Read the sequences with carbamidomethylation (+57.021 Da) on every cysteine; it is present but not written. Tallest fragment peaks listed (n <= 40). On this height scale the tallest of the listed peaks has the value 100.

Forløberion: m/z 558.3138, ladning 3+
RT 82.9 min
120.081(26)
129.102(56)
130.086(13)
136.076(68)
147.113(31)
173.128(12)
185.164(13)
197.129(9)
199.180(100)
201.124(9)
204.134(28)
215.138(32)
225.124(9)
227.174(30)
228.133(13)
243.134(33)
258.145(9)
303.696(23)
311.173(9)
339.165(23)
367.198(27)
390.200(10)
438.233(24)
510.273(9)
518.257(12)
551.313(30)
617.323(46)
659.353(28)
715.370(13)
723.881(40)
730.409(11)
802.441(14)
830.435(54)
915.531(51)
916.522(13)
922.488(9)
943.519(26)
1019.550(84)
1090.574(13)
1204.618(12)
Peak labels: nothing assigned
Putative peptide: unknown
Measured neutral mass: 1671.920 Da

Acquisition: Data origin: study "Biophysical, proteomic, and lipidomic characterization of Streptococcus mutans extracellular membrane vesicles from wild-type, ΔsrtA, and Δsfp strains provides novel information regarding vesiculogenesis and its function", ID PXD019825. This sample is of Streptococcus mutans serotype C origin. Sample details: material: cytoplasmic membrane; medium: Terleckyj defined medium; genotype: srtA deletion. The sample was digested using trypsin. Tandem mass spectra were obtained on Q Exactive HF.